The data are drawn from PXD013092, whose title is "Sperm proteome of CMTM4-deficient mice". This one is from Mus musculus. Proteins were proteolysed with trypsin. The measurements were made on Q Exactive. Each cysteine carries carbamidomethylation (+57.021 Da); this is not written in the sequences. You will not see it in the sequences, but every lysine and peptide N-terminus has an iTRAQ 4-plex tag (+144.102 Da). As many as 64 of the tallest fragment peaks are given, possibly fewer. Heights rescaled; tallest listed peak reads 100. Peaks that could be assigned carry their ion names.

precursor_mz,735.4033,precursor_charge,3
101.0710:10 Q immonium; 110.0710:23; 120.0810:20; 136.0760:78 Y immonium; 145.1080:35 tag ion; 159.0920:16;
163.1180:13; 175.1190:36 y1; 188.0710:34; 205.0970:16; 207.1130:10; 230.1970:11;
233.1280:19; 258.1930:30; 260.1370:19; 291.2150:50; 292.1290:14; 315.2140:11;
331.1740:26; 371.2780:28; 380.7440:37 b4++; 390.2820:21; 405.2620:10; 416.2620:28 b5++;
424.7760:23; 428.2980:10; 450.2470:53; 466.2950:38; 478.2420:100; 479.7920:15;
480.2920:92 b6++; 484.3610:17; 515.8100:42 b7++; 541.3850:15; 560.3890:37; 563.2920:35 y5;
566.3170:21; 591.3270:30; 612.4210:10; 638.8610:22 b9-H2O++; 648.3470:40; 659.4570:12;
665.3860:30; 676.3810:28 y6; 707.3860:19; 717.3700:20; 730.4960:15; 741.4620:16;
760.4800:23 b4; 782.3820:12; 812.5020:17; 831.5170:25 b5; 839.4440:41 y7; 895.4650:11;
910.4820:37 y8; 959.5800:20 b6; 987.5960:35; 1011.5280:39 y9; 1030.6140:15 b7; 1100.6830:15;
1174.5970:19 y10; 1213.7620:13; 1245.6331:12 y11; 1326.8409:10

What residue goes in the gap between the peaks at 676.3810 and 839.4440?
It works out to 163.0630, which fits tyrosine (Y) (residue mass 163.0633).

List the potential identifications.
TKLEAQAYTAYLSGMLR, 99%